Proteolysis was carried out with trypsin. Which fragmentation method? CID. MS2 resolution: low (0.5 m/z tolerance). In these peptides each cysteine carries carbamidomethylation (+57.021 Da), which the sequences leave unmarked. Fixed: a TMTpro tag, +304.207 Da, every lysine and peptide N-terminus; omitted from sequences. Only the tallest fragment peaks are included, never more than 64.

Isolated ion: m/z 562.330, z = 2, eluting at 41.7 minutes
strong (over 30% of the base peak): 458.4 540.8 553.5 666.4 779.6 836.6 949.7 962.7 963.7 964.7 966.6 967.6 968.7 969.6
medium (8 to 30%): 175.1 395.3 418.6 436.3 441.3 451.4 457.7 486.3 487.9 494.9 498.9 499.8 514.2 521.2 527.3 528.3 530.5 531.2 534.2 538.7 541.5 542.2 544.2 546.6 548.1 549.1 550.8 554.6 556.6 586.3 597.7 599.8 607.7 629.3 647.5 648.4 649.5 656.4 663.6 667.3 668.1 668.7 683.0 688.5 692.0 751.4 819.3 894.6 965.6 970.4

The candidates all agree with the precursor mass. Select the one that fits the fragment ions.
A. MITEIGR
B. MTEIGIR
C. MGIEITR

B, that is, MTEIGIR.

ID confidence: 0.95
Identified fragments: 175.1 (y1 +R) | 458.4 (y4 +IGI) | 688.5 (y6 +TE) | 436.3 (b1 +M) | 666.4 (b3 +TE) | 779.6 (b4 +I) | 836.6 (b5 +G) | 949.7 (b6 +I) | 648.4 (b3-H2O) | 553.5 (precursor-H2O^2+) | 667.3 (b3 M+1)